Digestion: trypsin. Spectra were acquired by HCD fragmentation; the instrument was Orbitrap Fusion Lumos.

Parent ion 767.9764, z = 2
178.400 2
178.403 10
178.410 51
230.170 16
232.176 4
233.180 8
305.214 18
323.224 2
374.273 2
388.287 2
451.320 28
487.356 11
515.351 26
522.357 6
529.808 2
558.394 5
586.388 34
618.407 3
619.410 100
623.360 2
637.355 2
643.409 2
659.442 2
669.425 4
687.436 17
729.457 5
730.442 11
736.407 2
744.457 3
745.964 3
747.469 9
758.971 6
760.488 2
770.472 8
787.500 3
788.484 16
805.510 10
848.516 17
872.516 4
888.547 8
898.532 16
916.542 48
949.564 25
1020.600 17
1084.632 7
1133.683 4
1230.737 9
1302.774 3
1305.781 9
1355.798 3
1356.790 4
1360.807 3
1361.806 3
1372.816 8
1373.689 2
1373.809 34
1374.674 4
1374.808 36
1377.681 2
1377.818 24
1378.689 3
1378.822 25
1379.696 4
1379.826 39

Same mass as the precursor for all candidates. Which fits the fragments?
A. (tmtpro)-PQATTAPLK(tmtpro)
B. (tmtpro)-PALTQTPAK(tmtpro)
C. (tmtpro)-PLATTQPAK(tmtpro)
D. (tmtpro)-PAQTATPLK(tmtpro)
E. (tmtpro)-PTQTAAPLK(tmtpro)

Pick C, (tmtpro)-PLATTQPAK(tmtpro). Series b and y, matched ions: 3 for A, 10 for B, 14 for C, 3 for D and 3 for E.

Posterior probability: 99%
Fragment annotation:
- y(3), 619.410
- b(6), 916.542
- b(3), 586.388
- y(1), 451.320
- b(2), 515.351
- y(6), 949.564
- cleaved tag, 305.214
- b(4), 687.436
- y(5), 848.516
- y(7), 1020.600
- b(6)-H2O, 898.532
- b(5), 788.484
- y(4)-NH3, 730.442
- a(2), 487.356
- y(4), 747.469
- b(5)-H2O, 770.472
- a(6), 888.547
- b(8), 1084.632
- prec-H2O++, 758.971
- y(2), 522.357
- y(4)-H2O, 729.457
- a(3), 558.394
- y(8), 1133.683
- b(4)-H2O, 669.425
- a(4), 659.442
- a(5), 760.488
- a(1), 374.273